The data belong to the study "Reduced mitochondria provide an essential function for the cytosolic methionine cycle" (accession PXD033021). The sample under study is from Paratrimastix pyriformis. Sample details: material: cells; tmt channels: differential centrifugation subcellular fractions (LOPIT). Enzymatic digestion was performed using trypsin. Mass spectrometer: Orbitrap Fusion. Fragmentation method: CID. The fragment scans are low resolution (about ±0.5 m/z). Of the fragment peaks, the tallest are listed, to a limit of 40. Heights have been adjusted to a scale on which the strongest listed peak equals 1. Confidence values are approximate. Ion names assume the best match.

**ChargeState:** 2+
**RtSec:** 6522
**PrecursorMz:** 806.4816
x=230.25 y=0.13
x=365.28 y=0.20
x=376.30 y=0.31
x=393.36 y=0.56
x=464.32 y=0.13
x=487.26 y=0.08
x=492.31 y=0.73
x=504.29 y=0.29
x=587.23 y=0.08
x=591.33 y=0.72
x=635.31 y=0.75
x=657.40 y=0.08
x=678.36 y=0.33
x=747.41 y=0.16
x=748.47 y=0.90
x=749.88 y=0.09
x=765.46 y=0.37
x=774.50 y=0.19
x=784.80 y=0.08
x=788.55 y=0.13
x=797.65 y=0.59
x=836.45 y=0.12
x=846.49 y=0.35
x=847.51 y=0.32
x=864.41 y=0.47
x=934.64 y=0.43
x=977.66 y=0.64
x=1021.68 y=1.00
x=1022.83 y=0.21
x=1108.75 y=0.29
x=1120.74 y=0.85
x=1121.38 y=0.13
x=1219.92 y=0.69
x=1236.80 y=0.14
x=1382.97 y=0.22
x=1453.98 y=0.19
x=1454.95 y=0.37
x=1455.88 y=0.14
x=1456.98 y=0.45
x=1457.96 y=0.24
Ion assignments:
mz,ion
376.30,y1
504.29,y2
635.31,y3
748.47,y4
847.51,y5
934.64,y6
1021.68,y7
1120.74,y8
1219.92,y9
393.36,b1
492.31,b2
591.33,b3
678.36,b4
765.46,b5
864.41,b6
977.66,b7
1108.75,b8
1236.80,b9
487.26,y2-NH3
747.41,b5-H2O
846.49,b6-H2O
365.28,a1
464.32,a2
836.45,a6
797.65,parent-H2O 2+
1022.83,y7 isotope
ID: [+229.1629]-YVVSSVIMQK[+229.1629]
Confidence in the match: near certain, 99%
Modified residues: a TMT 6/10/11-plex tag on the N-terminus and a TMT 6/10/11-plex tag on K10; Mass error: +0.9 ppm; Matched intensity: 82%; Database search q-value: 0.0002; Protein: Dynein light chain Tctex-type 1 (PAPYR_2528, A0ABQ8UPI8); Location: 67-76; Species: Paratrimastix pyriformis; Precursor neutral mass: 1610.949 Da; Stretches of unproven order: none